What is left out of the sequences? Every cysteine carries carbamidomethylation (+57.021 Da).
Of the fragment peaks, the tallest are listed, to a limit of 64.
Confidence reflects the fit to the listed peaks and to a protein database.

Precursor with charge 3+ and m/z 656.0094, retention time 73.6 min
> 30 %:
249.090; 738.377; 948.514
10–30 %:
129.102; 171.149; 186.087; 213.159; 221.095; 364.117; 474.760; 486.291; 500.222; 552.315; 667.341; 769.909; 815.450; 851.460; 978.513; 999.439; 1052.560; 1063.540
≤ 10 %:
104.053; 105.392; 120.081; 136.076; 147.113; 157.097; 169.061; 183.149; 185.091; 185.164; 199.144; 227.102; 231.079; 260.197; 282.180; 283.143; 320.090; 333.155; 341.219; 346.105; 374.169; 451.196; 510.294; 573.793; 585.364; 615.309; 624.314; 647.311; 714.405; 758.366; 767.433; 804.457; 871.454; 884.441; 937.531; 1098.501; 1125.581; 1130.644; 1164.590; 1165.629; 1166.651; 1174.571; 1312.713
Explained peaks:
147.113	y1 +K
767.433	y6
937.531	y8 +GI
1052.560	y9 +N[Deamidated]
1312.713	y11 +FI
769.909	y13++ +PE
884.441	y15++ +DN
199.144	b2 +VV
129.102	y1-H2O
171.149	a2
120.081	Imm-F
136.076	Imm-Y
Possible identities: {"VVDNPEFIN[Deamidated]GITEVYKK": "highly likely"}
PTMs: deamidation on N9
Molecular formula: C90H140N20O29
Error: -1.6 ppm
Backbone bonds with an ion: 7 of 16
Observed mass: 1965.006 Da

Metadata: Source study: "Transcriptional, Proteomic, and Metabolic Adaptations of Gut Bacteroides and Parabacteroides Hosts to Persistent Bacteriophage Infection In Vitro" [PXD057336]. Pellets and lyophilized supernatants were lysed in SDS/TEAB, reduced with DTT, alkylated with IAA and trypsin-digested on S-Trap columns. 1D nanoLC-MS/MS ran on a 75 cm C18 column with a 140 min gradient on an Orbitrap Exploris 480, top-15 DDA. Digestion was done with trypsin. The peptide ions were fragmented by HCD; the mass spectrometer was Orbitrap Exploris 480.